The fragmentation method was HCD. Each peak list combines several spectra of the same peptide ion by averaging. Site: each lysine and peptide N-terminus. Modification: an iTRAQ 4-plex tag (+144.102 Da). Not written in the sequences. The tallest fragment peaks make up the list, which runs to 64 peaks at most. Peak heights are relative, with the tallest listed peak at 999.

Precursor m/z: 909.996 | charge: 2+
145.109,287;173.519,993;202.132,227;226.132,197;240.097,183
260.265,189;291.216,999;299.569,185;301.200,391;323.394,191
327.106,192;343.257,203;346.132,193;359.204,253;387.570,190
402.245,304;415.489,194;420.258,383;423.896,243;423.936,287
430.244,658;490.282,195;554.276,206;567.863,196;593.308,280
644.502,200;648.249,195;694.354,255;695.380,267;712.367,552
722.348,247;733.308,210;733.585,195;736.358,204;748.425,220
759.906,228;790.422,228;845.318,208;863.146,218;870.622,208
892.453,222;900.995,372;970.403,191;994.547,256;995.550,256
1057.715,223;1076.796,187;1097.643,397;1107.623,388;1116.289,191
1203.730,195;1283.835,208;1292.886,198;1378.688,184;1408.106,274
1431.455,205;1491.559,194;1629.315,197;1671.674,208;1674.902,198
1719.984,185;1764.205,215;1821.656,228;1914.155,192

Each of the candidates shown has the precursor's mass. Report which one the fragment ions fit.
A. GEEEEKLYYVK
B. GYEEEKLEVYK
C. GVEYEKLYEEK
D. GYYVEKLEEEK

C, GVEYEKLYEEK.

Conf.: high
Fragment annotation:
m/z 145.109: cleaved tag
m/z 202.132: b1
m/z 291.216: y1
m/z 301.200: b2
m/z 402.245: a3
m/z 420.258: y2
m/z 430.244: b3
m/z 593.308: b4
m/z 694.354: y4-H2O
m/z 695.380: y8^2
m/z 712.367: y4
m/z 722.348: b5
m/z 759.906: y9^2
m/z 900.995: precursor-H2O^2
m/z 994.547: b6
m/z 995.550: b6 13C
m/z 1097.643: y6
m/z 1107.623: b7